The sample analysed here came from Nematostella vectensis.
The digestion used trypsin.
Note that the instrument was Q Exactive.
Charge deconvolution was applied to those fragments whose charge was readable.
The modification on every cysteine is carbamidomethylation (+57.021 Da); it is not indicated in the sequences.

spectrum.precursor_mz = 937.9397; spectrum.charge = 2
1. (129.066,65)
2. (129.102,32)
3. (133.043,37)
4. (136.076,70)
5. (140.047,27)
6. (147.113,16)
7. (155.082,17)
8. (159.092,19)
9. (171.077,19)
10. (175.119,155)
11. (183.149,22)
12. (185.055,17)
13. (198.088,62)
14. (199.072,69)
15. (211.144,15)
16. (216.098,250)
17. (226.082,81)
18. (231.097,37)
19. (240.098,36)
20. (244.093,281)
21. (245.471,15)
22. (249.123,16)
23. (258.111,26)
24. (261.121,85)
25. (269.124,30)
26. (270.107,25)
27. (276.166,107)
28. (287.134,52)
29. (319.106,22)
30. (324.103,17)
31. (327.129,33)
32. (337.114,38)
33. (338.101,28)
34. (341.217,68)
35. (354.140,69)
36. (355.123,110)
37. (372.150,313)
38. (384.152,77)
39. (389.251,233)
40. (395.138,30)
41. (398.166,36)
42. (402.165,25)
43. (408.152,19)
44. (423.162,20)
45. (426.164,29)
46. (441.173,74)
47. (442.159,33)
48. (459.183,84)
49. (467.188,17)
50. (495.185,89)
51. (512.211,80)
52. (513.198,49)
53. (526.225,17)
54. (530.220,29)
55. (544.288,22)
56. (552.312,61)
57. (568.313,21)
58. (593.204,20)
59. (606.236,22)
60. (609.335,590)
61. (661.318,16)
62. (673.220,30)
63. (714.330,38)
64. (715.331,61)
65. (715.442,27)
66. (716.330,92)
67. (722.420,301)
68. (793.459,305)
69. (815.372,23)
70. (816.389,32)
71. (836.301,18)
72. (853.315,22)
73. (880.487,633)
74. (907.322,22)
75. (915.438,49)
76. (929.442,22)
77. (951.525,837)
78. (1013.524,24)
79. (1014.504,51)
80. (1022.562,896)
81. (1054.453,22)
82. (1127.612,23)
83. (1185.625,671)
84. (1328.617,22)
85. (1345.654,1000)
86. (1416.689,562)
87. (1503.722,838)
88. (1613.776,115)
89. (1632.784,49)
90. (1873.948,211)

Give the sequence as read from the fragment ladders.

The 2+ precursor ion, m/z 937.9397, has neutral mass 1873.865 Da.

The y series goes from the C-terminus, and its starting value is water plus a proton (19.018):
y1 175.119: +156.101 = R
y2 276.166: +101.047 = T
y3 389.251: +113.085 = L/I
y4 552.312: +163.061 = Y
y5 609.335: +57.023 = G
y6 722.420: +113.085 = L/I
y7 793.459: +71.039 = A
y8 880.487: +87.028 = S
y9 951.525: +71.038 = A
y10 1022.562: +71.037 = A
y11 1185.625: +163.063 = Y
y12 1345.654: +160.029 = C(+57.02)
y13 1416.689: +71.035 = A
y14 1503.722: +87.033 = S
Final y -> MH+: 371.15 = an unassigned stretch

The b ions, taken from the N-terminus, build up from a proton (1.007):
b2 244.093: +243.086 = tentatively D + Q, or E + N, or G + W, order unknown
b3 372.150: +128.057 = Q
b4 459.183: +87.033 = S
b5 530.220: +71.037 = A
b7 853.315: +323.095 = tentatively C(+57.02) + Y, order unknown

Combined: {243.086}QSACYAASALGYLTR. These steps give only the mass of each gap. Leu and Ile weigh the same, so both are written L.

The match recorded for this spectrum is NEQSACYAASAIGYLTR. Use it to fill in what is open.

The gap of 243.086 is NE, calculated 243.086.
Total: 1873.863 Da calculated, 1873.865 Da from the precursor.

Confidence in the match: confident
Peak identities:
- 175.12: y(1)
- 276.17: y(2)
- 389.25: y(3)
- 552.31: y(4)
- 609.34: y(5)
- 722.42: y(6)
- 793.46: y(7)
- 880.49: y(8)
- 951.53: y(9)
- 1022.56: y(10)
- 1185.63: y(11)
- 1345.65: y(12)
- 1416.69: y(13)
- 1503.72: y(14)
- 816.39: y(15)^2
- 244.09: b(2)
- 372.15: b(3)
- 459.18: b(4)
- 530.22: b(5)
- 853.32: b(7)
- 1613.78: y(15)-H2O
- 226.08: b(2)-H2O
- 354.14: b(3)-H2O
- 355.12: b(3)-NH3
- 441.17: b(4)-H2O
- 442.16: b(4)-NH3
- 512.21: b(5)-H2O
- 513.20: b(5)-NH3
- 673.22: b(6)-NH3
- 907.32: b(8)-NH3
- 216.10: a(2)
- 240.10: EQ-H2O internal
- 258.11: EQ internal
- 269.12: QSA-H2O internal
- 287.13: QSA internal
- 319.11: SAC internal
- 324.10: CY internal
- 395.14: ACY internal
- 133.04: imm. C(cam)
- 136.08: imm. Y